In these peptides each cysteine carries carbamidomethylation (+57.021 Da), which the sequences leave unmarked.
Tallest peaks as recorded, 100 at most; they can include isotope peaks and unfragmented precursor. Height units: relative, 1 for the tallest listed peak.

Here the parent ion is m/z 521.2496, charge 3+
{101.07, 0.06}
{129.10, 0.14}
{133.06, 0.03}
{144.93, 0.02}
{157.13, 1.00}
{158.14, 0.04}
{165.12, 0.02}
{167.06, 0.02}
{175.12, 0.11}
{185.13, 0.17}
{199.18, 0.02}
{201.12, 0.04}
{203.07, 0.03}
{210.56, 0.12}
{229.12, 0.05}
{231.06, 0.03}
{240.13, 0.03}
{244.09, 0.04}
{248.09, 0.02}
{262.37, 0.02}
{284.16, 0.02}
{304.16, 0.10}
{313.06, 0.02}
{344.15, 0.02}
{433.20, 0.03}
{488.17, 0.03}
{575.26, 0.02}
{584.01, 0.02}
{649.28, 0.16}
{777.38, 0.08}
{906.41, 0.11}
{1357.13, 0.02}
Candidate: AIIDDQEKSEEER - 99%
Modified residues: none
Molecular formula: C63H104N18O28
Calculated monoisotopic mass: 1560.7267 Da
Bonds covered: 8 of 12
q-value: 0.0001
Observed mass: 1560.727 Da
Order not shown by the fragments: A1-I2, I3-D4, D5-Q6, S9-E10
Explained peaks: 101.07 [imm(Q)] | 157.13 [a2] | 158.14 [a2 iso1] | 175.12 [y1] | 185.13 [b2] | 201.12 [ID-28 internal] | 203.07 [DD-28 internal] | 229.12 [ID internal] | 231.06 [DD internal] | 244.09 [DQ internal] | 304.16 [y2] | 344.15 [IDD internal] | 433.20 [y3] | 575.26 [y9^2+] | 649.28 [y5] | 777.38 [y6] | 906.41 [y7]

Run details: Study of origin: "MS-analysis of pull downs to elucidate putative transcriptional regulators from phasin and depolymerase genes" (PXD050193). Source organism: Cupriavidus necator H16. Sample conditions: strain: Re2058/pCB113 (derived from H16); material: promoter pull-down eluate from crude protein extract; medium: mineral salts medium with canola oil and urea; treatment: promoter DNA pull-down. The proteins had been digested by trypsin. The data come from Q Exactive HF. These are deconvoluted peaks, so an ion of higher charge, the precursor included, can appear at its 1+ m/z.